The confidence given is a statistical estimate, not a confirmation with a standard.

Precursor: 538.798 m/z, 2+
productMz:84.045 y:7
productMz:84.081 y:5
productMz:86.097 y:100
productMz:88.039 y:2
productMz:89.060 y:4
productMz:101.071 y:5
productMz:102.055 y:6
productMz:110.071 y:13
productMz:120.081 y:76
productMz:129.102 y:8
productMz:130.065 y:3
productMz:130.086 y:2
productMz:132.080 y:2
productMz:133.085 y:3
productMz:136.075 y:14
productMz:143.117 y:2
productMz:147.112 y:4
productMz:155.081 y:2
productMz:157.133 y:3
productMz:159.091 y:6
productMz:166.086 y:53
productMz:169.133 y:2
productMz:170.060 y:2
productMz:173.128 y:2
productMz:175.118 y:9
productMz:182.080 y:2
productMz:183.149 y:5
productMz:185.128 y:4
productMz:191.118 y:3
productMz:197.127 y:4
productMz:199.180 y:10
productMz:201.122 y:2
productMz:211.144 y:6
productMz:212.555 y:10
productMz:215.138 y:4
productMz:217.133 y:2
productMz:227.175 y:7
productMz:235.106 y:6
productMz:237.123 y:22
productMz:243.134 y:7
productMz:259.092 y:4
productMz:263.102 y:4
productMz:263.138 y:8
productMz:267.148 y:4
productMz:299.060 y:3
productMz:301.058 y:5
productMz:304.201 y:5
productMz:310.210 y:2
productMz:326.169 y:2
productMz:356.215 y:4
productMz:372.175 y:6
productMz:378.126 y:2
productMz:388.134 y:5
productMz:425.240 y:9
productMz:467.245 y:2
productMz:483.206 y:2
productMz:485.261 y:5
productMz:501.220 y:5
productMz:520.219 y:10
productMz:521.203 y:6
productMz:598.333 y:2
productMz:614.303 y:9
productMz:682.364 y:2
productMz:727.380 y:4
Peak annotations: 166.086: y1 +F, 237.123: y2 +A, 227.175: b2 +LL, 356.215: b3 +E, 485.261: b4 +E, 614.303: b5 +E, 727.380: b6 +I, 467.245: b4-H2O, 199.180: a2, 157.133: int. IA-CO, 185.128: int. IA, 215.138: int. LE-CO, 243.134: int. LE, 259.092: int. EE, 372.175: int. LEE, 388.134: int. EEE, 501.220: int. LEEE, 84.045: immonium E-H2O, 86.097: immonium L/I, 102.055: immonium E, 120.081: immonium F
Possible peptides:
#1 LLEEEIIAF: 0.99
PTMs: none; Formula: C51H81N9O16; Calculated mass: 1075.5801 Da; Cleavages seen: 7 of 8; Observed mass: 1075.581 Da; Residues the ladder does not order: none

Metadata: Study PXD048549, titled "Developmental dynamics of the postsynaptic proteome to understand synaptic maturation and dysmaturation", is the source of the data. Species in the dataset: Callithrix jacchus and Mus musculus. Recorded for this sample: health: normal; time: adult; extract: postsynaptic density fraction. Cleaved with trypsin. Fragment spectra were generated by HCD and measured on Q Exactive HF-X.